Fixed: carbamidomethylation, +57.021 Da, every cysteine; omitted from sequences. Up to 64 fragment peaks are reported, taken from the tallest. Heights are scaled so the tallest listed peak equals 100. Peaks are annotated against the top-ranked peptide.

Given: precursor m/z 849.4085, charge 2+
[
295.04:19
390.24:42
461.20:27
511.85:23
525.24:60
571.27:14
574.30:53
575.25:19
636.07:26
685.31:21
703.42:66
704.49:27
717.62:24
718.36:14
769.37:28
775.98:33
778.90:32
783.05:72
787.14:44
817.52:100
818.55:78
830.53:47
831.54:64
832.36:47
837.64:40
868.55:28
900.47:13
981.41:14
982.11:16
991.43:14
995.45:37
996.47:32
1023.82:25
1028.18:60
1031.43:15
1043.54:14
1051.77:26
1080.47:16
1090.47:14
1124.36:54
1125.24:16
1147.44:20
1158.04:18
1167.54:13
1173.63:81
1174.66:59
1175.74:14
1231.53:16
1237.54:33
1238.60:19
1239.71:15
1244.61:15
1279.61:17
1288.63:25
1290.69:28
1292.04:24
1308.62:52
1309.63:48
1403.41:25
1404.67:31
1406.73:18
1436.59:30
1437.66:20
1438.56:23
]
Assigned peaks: y_3 at 390.24, y_4 at 461.20, y_5 at 574.30, y_6 at 703.42, y_10 at 1173.63, y_11 at 1288.63, y_13^2+ at 775.98, b_2 at 295.04, b_4 at 525.24, b_6 at 769.37, b_8 at 995.45, b_9 at 1124.36, b_10 at 1237.54, b_11 at 1308.62, b_12 at 1436.59, b_13^2+ at 783.05, y_6-H2O at 685.31, b_11-H2O at 1290.69, y_5 iso1 at 575.25, y_6 iso1 at 704.49, b_9 iso1 at 1125.24, y_10 iso1 at 1174.66, b_10 iso1 at 1238.60, b_11 iso1 at 1309.63, b_12 iso1 at 1437.66
ID: FFDDPM[Oxidation]LLELAKQD - fairly high
Modifications: oxidation on M6
Formula: C77H116N16O25S
Theoretical neutral mass: 1696.8018 Da
Error: +0.4 ppm
Share of listed intensity explained: 47%
Backbone bonds with an ion: 11 of 13
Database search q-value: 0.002
Protein match: 116 kDa U5 small nuclear ribonucleoprotein component (EFTUD2, Q15029)
Location: 952-965
Neutral mass: 1696.802 Da
Termini: one end was not made by the enzyme

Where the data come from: This one is from Homo sapiens. Protease for the digest: trypsin. The fragment scans are low resolution (about ±0.5 m/z).